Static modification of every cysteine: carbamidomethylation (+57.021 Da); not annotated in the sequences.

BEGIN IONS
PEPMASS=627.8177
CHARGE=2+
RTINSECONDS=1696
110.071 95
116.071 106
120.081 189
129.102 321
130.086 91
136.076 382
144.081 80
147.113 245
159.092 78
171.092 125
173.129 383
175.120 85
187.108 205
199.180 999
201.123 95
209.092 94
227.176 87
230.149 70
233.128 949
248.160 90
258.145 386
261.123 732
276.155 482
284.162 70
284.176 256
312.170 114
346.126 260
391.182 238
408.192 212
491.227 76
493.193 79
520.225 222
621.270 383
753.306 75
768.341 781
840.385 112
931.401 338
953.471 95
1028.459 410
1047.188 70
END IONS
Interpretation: LLPYFTEDEK, 99%
PTMs: none | Molecular formula: C59H87N11O19 | Cleavages seen: 8 of 9 | Protein: Klotho (KL, Q9UEF7) | Residues whose order the peaks leave open: none
Identified fragments: 120.081 = imm F, 129.102 = y1-18, 130.086 = y1-17, 136.076 = imm Y, 147.113 = y1, 199.180 = a2, 227.176 = b2, 233.128 = PY-28 internal, 258.145 = y2-18, 261.123 = PY internal, 276.155 = y2, 346.126 = TED internal, 391.182 = y3, 408.192 = PYF internal, 493.193 = FTED internal, 520.225 = y4, 621.270 = y5, 753.306 = PYFTED internal, 768.341 = y6, 931.401 = y7, 1028.459 = y8

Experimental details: The sample was taken from Homo sapiens. Conditions of this sample: method: PRM, Q Exactive, gel band 75-150 kDa; material: recombinant human full-length alpha-Klotho protein (control). The fragmentation method was HCD.